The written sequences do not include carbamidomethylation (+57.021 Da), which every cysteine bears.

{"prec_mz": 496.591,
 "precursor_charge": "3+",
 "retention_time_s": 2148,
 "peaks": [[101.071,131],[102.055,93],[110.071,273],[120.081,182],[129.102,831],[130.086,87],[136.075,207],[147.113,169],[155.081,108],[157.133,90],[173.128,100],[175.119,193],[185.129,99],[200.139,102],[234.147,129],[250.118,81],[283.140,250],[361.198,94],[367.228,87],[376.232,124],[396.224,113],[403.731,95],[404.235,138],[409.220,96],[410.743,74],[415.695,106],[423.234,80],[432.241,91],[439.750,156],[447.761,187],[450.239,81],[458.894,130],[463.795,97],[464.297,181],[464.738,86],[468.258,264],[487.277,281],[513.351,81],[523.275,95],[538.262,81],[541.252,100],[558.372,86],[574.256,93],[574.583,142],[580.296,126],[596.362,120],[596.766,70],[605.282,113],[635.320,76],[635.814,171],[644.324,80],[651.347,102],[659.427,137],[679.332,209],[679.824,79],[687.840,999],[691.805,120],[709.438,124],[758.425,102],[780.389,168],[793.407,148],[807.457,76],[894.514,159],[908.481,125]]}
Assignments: 687.840: y11++; 110.071: immonium H; 679.332: y11-NH3++; 136.075: immonium Y; 175.119: y1; 635.814: y10-NH3++; 780.389: y6; 101.071: immonium Q; 458.894: y11+++; 580.296: y9++; 908.481: y7; 651.347: y5; 173.128: a2; 409.220: y3; 523.275: y8++; 102.055: immonium E; 538.262: y4; 644.324: y10++; 635.320: y10-H2O++
Match: ISQNHKELEAYR
Certainty: 99%
Matched intensity: 36%
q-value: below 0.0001
Protein: site-specific DNA-methyltransferase (adenine-specific) (DW075_01165, A0A415G1J1)
Location: 956-967
Residues the ladder does not order: A10-Y11

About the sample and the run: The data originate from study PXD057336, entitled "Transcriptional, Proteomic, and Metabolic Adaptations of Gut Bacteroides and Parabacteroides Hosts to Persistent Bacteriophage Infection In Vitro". Digestion of the proteins employed trypsin. Instrument: Orbitrap Exploris 480; fragmentation: HCD.